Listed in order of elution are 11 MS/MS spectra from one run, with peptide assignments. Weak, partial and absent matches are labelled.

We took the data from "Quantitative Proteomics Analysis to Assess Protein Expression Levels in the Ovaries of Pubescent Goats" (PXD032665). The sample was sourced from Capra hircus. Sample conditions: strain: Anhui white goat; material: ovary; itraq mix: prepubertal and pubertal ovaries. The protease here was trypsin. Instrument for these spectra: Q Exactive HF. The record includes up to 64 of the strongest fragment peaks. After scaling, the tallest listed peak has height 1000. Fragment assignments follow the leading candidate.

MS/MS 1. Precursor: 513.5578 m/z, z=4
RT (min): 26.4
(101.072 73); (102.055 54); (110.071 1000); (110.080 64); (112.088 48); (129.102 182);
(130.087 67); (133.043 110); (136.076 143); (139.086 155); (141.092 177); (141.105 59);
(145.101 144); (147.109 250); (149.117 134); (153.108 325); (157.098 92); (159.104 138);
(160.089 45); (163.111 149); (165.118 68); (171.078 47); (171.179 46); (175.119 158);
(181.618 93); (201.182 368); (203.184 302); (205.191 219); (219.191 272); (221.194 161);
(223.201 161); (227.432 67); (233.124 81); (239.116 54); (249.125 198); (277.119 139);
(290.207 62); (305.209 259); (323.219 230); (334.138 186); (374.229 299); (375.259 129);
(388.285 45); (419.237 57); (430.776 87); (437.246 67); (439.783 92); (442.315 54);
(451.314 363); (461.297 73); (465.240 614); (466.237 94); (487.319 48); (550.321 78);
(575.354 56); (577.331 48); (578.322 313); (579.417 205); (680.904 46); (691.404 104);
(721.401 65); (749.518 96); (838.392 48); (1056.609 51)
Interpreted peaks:
y1+ +K(+304.21): 451.31
y4++ +HEK(+304.21): 575.35
y6++ +PN: 680.90
b1+ +(+304.21)-C(+57.02): 465.24
b2+ +I: 578.32
b3+ +I: 691.40
a1+: 437.25
a2+: 550.32
immonium E: 102.06
immonium H: 110.07
immonium C(cam): 133.04
tag ion: 305.21
Best candidate: (+304.21)-C(+57.02)IIPNHEK(+304.21)K(+304.21), 85%; something else, 15%
Precursor error: -5.1 ppm | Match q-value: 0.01 | Observed mass: 2050.202 Da

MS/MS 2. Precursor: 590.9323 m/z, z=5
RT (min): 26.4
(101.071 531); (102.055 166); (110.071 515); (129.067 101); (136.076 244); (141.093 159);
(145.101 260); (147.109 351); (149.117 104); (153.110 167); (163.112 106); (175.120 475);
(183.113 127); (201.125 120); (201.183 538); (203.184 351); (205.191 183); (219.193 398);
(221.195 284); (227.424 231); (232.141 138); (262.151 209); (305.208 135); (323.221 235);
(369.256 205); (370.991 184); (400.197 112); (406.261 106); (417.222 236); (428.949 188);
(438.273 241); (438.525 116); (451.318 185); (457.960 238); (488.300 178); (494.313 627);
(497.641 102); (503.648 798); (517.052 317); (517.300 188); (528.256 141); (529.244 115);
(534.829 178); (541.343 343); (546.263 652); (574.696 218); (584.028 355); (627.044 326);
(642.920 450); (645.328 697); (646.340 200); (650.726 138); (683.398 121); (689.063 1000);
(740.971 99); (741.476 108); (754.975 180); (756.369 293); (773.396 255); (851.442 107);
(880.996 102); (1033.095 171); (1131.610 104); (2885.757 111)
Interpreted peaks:
y1+ +R: 175.12
y3+ +QN: 417.22
y4+ +E: 546.26
y5+ +V: 645.33
y6+ +Q: 773.40
b1++ +(+304.21)-K(+304.21): 369.26
b3++ +K(+304.21)D: 642.92
b3+++: 428.95
b4+++ +S: 457.96
b5++ +H: 754.98
b5+++: 503.65
b6+++ +L: 541.34
b7+++ +Q: 584.03
b8+++ +E: 627.04
b9+++ +A: 650.73
b10++ +D: 1033.10
b10+++: 689.06
y3-NH3+: 400.20
y4-H2O+: 528.26
y4-NH3+: 529.24
y6-NH3+: 756.37
immonium Q: 101.07
immonium E: 102.06
immonium H: 110.07
Best candidate: (+304.21)-K(+304.21)K(+304.21)DSHLQEADIQVEQNR, 99%
Precursor error: -5.0 ppm | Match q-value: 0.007 | Observed mass: 2949.625 Da

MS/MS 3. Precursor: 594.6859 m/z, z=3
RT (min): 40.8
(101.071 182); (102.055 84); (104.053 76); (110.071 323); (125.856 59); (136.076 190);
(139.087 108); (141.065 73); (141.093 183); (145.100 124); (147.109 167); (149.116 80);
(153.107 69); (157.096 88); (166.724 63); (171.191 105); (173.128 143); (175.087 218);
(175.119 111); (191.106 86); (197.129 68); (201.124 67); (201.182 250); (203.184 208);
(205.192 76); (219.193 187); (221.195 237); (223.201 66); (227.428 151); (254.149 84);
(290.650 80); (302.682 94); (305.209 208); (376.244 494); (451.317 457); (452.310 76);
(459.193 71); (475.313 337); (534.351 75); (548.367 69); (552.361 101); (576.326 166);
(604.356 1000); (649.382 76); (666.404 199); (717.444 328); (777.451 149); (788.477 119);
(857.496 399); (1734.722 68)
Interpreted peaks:
y1+ +K(+304.21): 451.32
y2+ +T: 552.36
y3+ +N: 666.40
b1+ +(+304.21)-A: 376.24
b2+ +V: 475.31
b3+ +E: 604.36
b4+ +L: 717.44
b5+ +A: 788.48
y2-H2O+: 534.35
y3-NH3+: 649.38
b6-H2O+: 857.50
immonium Q: 101.07
immonium E: 102.06
tag ion: 305.21
Best candidate: (+304.21)-AVELASLQNTK(+304.21), 98%
Precursor error: -8.4 ppm | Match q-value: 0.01 | Observed mass: 1781.036 Da

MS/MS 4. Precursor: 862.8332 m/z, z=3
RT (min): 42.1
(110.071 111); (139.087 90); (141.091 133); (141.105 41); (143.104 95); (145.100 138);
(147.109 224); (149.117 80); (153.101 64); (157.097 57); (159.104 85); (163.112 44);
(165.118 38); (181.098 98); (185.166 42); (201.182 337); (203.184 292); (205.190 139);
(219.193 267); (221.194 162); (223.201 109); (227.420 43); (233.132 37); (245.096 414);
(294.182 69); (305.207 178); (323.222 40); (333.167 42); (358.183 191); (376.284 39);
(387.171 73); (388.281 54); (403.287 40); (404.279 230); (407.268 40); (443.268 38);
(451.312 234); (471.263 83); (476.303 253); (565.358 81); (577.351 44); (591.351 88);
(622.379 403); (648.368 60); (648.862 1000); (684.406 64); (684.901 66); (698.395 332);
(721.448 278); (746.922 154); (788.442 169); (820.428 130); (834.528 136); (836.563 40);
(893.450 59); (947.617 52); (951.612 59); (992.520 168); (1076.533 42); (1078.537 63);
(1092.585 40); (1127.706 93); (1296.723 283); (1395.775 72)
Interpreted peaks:
y1+ +K(+304.21): 451.31
y2+ +N: 565.36
y3+ +G: 622.38
y4+ +V: 721.45
y5+ +L: 834.53
y6+ +I: 947.62
b1+ +(+304.21)-V: 404.28
b3+ +K(+304.21)D: 951.61
b3++: 476.30
b5++ +TE: 591.35
b6+ +D: 1296.72
b6++: 648.86
b7+ +V: 1395.78
b7++: 698.40
b8++ +P: 746.92
y8-CH4SO+: 1127.71
a1+: 376.28
internal VG: 157.10
internal PM(+15.99): 245.10
internal PM(+15.99)IL: 471.26
Best candidate: (+304.21)-VK(+304.21)DTEDVPM(+15.99)ILVGNK(+304.21), 99%
Precursor error: -3.4 ppm | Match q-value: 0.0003 | Species: Capra hircus | Observed mass: 2585.478 Da

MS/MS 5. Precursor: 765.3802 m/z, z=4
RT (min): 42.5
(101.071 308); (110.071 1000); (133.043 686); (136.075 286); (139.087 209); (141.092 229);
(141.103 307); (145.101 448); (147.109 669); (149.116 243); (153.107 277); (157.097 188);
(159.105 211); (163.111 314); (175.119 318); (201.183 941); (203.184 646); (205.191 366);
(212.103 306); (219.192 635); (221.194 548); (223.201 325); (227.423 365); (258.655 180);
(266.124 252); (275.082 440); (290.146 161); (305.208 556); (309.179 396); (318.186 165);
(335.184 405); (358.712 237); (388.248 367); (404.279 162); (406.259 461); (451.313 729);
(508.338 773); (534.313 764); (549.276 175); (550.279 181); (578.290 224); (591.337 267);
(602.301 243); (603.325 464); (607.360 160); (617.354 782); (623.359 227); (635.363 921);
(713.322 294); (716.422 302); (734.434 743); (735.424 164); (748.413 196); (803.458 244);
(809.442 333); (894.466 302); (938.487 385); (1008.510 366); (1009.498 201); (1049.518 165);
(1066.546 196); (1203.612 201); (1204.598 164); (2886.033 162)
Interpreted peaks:
y1+ +K(+304.21): 451.31
y2+ +G: 508.34
y3+ +D: 623.36
y4+ +W: 809.44
y5+ +E: 938.49
y6+ +Q: 1066.55
y7+ +H: 1203.61
y7++: 602.30
b1+ +(+304.21)-T: 406.26
b2+ +Q: 534.31
b3+ +T: 635.36
b4+ +V: 734.43
b5+ +C(+57.02): 894.47
b6+ +N: 1008.51
y6-NH3+: 1049.52
b3-H2O+: 617.35
b4-H2O+: 716.42
a3+: 607.36
immonium Q: 101.07
immonium H: 110.07
immonium C(cam): 133.04
Best candidate: (+304.21)-TQTVC(+57.02)NFTDGSLVQHQEWDGK(+304.21), 99%
Precursor error: -5.2 ppm | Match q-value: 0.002 | Observed mass: 3057.492 Da

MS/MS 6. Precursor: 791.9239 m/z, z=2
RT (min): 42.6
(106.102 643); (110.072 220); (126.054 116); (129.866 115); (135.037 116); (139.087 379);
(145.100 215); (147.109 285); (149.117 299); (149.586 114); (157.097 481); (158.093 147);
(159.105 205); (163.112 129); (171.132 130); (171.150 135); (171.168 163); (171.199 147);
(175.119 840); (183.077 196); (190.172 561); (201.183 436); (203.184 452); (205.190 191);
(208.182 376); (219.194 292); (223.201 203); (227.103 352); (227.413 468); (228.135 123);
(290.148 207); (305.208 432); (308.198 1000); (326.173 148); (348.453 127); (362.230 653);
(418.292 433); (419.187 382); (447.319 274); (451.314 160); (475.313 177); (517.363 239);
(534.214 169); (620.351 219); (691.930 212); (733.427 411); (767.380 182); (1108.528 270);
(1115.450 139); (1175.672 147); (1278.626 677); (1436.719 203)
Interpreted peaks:
y1+ +R: 175.12
y2+ +D: 290.15
y3+ +E: 419.19
y4+ +D: 534.21
y9+: 1108.53
b1+ +(+304.21)-G: 362.23
b2+ +I: 475.31
y1-NH3+: 158.09
a2+: 447.32
Best candidate: (+304.21)-GIFTVQVDEDR, 80%; something else, 20%
Observed mass: 1581.833 Da

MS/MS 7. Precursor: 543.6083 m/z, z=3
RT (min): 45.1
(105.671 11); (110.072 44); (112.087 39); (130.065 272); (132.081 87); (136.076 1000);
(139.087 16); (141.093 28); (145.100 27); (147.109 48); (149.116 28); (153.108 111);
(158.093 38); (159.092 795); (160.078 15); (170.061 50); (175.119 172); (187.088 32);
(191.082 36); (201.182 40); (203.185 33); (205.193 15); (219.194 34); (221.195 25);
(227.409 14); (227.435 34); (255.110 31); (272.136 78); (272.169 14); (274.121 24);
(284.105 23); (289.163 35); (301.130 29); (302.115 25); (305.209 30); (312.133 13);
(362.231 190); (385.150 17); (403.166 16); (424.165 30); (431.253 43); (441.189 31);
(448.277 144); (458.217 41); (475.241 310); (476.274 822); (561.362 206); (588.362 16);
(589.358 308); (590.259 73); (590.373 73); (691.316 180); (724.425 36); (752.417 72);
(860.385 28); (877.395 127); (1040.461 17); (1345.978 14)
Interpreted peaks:
y1+ +R: 175.12
y2+ +N: 289.16
y3+ +W: 475.24
y4+ +D: 590.26
y5+ +T: 691.32
y6+ +W: 877.40
y7+ +Y: 1040.46
b1+ +(+304.21)-G: 362.23
b2+ +N: 476.27
b3+ +L: 589.36
b4+ +Y: 752.42
y1-NH3+: 158.09
y2-NH3+: 272.14
y3-NH3+: 458.22
y6-NH3+: 860.39
a2+: 448.28
a3+: 561.36
a4+: 724.43
internal DW-CO: 274.12
internal WN: 301.13
internal DW: 302.12
immonium R-NH3: 112.09
immonium Y: 136.08
immonium W: 159.09
Best candidate: (+304.21)-GNLYWTDWNR, 99%
Precursor error: -1.2 ppm | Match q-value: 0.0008 | Observed mass: 1627.803 Da

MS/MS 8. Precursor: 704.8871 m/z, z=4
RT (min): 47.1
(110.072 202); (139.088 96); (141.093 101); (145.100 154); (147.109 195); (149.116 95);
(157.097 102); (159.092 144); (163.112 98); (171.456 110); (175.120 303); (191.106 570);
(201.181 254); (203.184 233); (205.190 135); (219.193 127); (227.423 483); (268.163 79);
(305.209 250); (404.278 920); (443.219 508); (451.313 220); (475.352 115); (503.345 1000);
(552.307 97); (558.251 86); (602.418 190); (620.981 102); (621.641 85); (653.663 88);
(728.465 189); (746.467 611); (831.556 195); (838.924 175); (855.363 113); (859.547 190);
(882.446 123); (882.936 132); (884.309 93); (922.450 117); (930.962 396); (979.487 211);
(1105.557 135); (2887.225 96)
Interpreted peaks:
y1+ +R: 175.12
y3+ +HM: 443.22
y4+ +D: 558.25
y11++: 838.92
y12++ +S: 882.45
y13++ +P: 930.96
y13+++: 620.98
y14++ +P: 979.49
b1+ +(+304.21)-V: 404.28
b2+ +V: 503.35
b3+ +V: 602.42
b5+ +SG: 746.47
b6+ +L: 859.55
y13-NH3++: 922.45
b5-H2O+: 728.47
a2+: 475.35
a6+: 831.56
internal GLP: 268.16
immonium H: 110.07
immonium W: 159.09
tag ion: 305.21
Best candidate: (+304.21)-VVVSGLPPSGSWQDLK(+304.21)DHMR, 99%
Precursor error: -2.5 ppm | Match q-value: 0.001 | Observed mass: 2815.519 Da

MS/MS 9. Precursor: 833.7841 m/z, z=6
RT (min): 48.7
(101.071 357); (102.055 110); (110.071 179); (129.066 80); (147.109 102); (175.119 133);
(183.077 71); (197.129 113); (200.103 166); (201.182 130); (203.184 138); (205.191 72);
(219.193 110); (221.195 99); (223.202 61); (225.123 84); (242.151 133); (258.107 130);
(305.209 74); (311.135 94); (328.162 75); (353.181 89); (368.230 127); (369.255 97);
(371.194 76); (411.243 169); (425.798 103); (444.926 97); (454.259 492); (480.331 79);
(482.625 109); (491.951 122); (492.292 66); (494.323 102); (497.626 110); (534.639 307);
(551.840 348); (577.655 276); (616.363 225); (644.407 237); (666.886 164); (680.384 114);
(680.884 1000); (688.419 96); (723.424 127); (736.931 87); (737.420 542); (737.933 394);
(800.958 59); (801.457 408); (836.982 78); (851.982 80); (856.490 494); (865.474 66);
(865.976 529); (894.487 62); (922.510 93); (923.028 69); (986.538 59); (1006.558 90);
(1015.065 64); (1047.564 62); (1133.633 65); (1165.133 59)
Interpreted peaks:
y1+ +R: 175.12
y6+: 644.41
y8+ +PD: 856.49
y10++ +SK(+304.21): 688.42
y11+++ +V: 492.29
y18++: 1165.13
b1++ +(+304.21)-K(+304.21): 369.26
b2++ +L: 425.80
b3++ +H: 494.32
b4++ +D: 551.84
b4+++: 368.23
b5++ +E: 616.36
b5+++: 411.24
b6++ +E: 680.88
b6+++: 454.26
b7++ +I: 737.42
b7+++: 491.95
b8++ +Q: 801.46
b8+++: 534.64
b9++ +E: 865.98
b9+++: 577.66
b10++ +L: 922.51
b11++ +Q: 986.54
b14-H2O++: 1133.63
internal QA: 200.10
internal IQ: 242.15
internal QE: 258.11
internal QAQ: 328.16
immonium Q: 101.07
immonium E: 102.06
immonium H: 110.07
tag ion: 305.21
Best candidate: (+304.21)-K(+304.21)LHDEEIQELQAQIQEQHVQIDM(+15.99)DVSK(+304.21)PDLTAALR, 99%
Precursor error: -1.7 ppm | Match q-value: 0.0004 | Species: Capra hircus | Observed mass: 4996.661 Da

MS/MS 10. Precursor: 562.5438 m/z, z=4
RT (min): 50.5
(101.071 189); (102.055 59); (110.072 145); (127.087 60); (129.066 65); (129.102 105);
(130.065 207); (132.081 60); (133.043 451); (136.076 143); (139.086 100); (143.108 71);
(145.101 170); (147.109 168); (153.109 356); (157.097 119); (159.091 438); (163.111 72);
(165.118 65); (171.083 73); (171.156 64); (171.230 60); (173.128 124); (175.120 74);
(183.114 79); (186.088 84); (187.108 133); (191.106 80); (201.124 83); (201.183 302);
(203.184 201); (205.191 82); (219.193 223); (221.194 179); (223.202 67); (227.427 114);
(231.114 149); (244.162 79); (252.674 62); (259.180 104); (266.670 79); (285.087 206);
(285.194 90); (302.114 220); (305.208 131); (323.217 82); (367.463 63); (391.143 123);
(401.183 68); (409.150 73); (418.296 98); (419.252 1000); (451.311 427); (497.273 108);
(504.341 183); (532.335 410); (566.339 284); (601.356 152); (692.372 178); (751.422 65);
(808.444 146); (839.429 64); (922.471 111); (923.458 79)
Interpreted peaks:
y1+ +K(+304.21): 451.31
y2+ +D: 566.34
y4+ +GQ: 751.42
y5+ +G: 808.44
b1+ +(+304.21)-N: 419.25
b2+ +I: 532.34
b3+ +C(+57.02): 692.37
b4+ +F: 839.43
b5-H2O+: 922.47
b5-NH3+: 923.46
a2+: 504.34
internal C(+57.02)FT-H2O: 391.14
internal C(+57.02)FT: 409.15
immonium Q: 101.07
immonium C(cam): 133.04
immonium W: 159.09
tag ion: 305.21
Best candidate: (+304.21)-NIC(+57.02)FTVWDVGGQDK(+304.21), 95%
Precursor error: -6.9 ppm | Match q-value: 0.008 | Observed mass: 2246.146 Da

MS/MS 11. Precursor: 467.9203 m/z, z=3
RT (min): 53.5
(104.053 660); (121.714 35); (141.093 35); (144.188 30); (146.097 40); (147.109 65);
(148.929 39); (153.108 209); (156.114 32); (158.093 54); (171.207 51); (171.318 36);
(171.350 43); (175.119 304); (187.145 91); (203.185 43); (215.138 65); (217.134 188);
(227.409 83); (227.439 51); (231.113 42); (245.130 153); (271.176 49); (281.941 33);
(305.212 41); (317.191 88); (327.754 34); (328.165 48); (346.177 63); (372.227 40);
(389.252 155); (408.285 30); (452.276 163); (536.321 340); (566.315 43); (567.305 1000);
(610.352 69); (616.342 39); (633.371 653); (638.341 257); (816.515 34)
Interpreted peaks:
y1+ +R: 175.12
y3+ +TL: 389.25
y4+ +F: 536.32
y5+ +P: 633.37
y5++: 317.19
b1+ +(+304.21)-F: 452.28
b2+ +D: 567.31
b3+ +A: 638.34
y1-NH3+: 158.09
y2-NH3+: 271.18
y3-NH3+: 372.23
y5-NH3+: 616.34
a3+: 610.35
internal TL-CO: 187.15
internal TL: 215.14
internal PF-CO: 217.13
internal PF: 245.13
internal PFT-H2O: 328.17
internal PFT: 346.18
immonium M: 104.05
tag ion: 305.21
Best candidate: (+304.21)-FDAMPFTLR, 99%
Precursor error: -2.7 ppm | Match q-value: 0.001 | Observed mass: 1400.739 Da